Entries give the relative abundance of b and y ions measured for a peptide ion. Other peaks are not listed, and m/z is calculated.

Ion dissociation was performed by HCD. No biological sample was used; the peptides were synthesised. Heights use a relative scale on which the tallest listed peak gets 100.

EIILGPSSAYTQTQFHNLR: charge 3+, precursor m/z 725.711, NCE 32
175.119 15 y1+
243.134 100 b2+
288.203 8 y2+
356.218 42 b3+
402.246 20 y3+
469.302 6 b4+
539.305 27 y4+
572.797 13 y9++
654.328 15 y10++
686.373 24 y5+
689.847 12 y11++
733.363 25 y12++
776.879 10 y13++
814.432 16 y6+
825.405 50 y14++
853.916 79 y15++
910.458 30 y16++
915.480 33 y7+
967.000 9 y17++
1043.538 28 y8+
1144.586 60 y9+
1307.649 36 y10+
1378.686 12 y11+
1552.750 8 y13+

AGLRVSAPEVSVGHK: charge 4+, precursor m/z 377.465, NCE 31
129.066 10 b2+
147.113 17 y1+
199.629 1 b4++
220.634 2 y4++
242.150 1 b3+
264.150 8 y5++
284.172 24 y2+
284.824 5 y8+++
292.679 5 b6++
313.685 3 y6++
328.198 7 b7++
341.193 67 y3+
376.724 13 b8++
398.251 7 b4+
426.732 34 y8++
440.262 30 y4+
462.251 1 y9++
497.319 5 b5+
527.294 100 y5+
584.352 96 b6+
626.362 46 y6+
655.389 91 b7+
755.405 25 y7+
852.457 7 y8+
881.484 25 b9+

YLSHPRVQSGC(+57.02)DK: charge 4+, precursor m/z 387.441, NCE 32
147.113 10 y1+
251.126 1 b4++
262.140 7 y2+
277.155 1 b2+
395.193 10 y10+++
422.170 4 y3+
424.203 6 y11+++
461.898 3 y12+++
475.230 2 y8++
479.192 4 y4+
523.756 100 y9++
566.224 5 y5+
592.285 9 y10++
635.802 10 y11++
793.351 1 y7+
1046.505 6 y9+